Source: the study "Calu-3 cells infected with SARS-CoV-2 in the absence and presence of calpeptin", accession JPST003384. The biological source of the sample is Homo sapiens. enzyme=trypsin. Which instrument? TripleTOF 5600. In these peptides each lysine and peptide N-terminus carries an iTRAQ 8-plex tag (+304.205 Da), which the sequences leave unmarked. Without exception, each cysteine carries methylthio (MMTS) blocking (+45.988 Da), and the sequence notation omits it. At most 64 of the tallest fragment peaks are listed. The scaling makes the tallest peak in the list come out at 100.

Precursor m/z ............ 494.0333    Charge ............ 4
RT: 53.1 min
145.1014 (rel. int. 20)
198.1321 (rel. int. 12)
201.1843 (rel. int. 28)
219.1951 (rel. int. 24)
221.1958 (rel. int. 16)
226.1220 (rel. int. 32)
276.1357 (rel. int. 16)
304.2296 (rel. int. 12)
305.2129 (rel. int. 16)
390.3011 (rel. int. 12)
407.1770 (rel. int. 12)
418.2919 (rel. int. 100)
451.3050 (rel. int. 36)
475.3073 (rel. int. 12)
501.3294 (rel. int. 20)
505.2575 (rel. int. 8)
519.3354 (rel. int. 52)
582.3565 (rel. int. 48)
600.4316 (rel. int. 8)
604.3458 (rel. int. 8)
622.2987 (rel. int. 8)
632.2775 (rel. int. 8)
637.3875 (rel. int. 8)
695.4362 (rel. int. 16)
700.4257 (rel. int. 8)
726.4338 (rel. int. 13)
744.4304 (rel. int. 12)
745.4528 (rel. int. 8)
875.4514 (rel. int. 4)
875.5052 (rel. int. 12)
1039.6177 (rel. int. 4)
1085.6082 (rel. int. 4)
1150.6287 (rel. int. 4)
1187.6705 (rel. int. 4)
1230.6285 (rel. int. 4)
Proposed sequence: LTPQMFQQLMK - very strong, 99%
PTMs: only the fixed ones | Chemical formula: C75[13C]14H149N21[15N]2O22S2 | Calculated monoisotopic mass: 1972.1099 Da | Precursor mass error: -3.0 ppm | Explained intensity: 50% | Protein's organism: Homo sapiens | Precursor neutral mass: 1972.104 Da | Stretches of unproven order: P3-M5, F6-Q7, M10-K11
Interpreted peaks: 582.3565 y2, 695.4362 y3, 418.2919 b1, 519.3354 b2, 875.5052 b5, 1150.6287 b7, 501.3294 b2-18, 726.4338 b4-18, 390.3011 a1, 632.2775 internal-PQMFQ, 305.2129 cleaved tag